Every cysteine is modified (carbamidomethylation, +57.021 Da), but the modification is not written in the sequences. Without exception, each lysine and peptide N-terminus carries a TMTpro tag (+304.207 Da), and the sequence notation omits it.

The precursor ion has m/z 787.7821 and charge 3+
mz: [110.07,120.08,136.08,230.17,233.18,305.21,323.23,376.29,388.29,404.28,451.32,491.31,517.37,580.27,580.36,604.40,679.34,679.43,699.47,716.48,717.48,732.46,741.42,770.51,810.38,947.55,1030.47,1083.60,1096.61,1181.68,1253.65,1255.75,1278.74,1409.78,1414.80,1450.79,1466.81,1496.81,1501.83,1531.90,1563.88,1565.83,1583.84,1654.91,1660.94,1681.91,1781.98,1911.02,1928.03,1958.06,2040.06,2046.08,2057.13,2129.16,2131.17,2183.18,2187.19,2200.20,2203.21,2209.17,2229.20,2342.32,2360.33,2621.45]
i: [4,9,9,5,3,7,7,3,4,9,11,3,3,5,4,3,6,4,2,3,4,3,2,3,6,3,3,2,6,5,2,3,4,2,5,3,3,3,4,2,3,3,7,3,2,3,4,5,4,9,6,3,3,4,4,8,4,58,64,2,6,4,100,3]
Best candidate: no confident match

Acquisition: Material from Rattus norvegicus was analysed. The digestion used trypsin. Mass spectrometer used: Q Exactive HF.